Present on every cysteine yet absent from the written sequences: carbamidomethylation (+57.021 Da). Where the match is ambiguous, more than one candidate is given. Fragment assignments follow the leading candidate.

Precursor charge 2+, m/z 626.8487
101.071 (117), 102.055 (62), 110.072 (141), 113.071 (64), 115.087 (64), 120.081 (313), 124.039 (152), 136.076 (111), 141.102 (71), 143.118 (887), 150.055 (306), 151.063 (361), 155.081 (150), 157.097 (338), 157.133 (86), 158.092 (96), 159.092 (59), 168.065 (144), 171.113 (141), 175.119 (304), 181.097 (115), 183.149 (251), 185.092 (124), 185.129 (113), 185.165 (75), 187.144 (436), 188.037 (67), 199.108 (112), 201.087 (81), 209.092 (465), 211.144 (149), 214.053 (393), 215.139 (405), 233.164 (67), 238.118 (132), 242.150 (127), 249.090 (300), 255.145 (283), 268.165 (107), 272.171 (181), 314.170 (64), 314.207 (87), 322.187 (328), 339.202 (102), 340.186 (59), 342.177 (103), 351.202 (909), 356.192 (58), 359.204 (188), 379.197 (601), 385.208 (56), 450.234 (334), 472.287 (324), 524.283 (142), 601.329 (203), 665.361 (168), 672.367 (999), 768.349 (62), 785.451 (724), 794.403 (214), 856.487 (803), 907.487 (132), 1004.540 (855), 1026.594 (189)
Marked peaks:
175.12	y1
272.17	y2
359.20	y3
472.29	y4
601.33	y5
672.37	y6
785.45	y7
856.49	y8
1026.59	y10
158.09	y1-17
255.15	y2-17
342.18	y3-17
209.09	b2-18
379.20	b4-18
450.23	b5-18
102.06	a1
199.11	a2
242.15	int(GLA)
268.17	int(PGL)
314.17	int(IAE)
339.20	int(PGLA)
385.21	int(AIAE)
Likeliest peptide: EPGLAIAEISPR
Chance of being right: 99%
Calculated monoisotopic mass: 1251.6823 Da
Share of listed intensity explained: 41%
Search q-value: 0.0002
Protein match: Nitrilase-like (Synpcc7942_2358, Q31KN1)
Neutral mass: 1251.683 Da

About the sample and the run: The material is from Synechococcus elongatus PCC 7942 = FACHB-805. The sample: strain: PCC 7942; material: isolated thylakoid membranes; genotype: wild type; medium: BG11; treatment: growth light (40 µmol photons m-2 s-1); time: 14 days. The protein sample was treated with trypsin for digestion. Spectra from Q Exactive.